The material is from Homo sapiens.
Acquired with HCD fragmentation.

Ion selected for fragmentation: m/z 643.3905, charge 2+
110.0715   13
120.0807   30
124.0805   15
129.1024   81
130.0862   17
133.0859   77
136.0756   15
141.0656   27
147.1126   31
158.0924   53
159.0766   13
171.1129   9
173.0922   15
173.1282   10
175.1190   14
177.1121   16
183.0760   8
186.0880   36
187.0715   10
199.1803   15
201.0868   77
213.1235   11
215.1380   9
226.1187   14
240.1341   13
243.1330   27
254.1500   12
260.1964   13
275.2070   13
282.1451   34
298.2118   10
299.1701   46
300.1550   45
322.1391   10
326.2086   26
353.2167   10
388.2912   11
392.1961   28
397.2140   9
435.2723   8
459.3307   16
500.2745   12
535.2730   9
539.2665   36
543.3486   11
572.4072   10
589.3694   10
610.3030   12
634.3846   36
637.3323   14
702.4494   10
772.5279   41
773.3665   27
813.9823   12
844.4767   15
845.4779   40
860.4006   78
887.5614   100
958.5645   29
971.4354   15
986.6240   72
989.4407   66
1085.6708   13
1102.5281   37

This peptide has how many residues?
It has 12 residues.

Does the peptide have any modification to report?
Modifications to report: none.

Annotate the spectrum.
147.11 is y1 +K, 275.21 is y2 +K, 388.29 is y3 +I, 459.33 is y4 +A, 572.41 is y5 +L, 772.53 is y7 +SI, 887.56 is y8 +D, 986.62 is y9 +V, 543.35 is y10^2 +V, 201.09 is b2 +EA, 300.16 is b3 +V, 129.10 is y1-18, 130.09 is y1-17, 435.27 is y8-18^2, 183.08 is b2-18, 282.15 is b3-18, 173.09 is a2, 634.38 is precursor-18^2, 298.21 is internal-ILA

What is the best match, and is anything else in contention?
EAVVDSILAIKK
Assignment confidence: 99%
Close rivals: none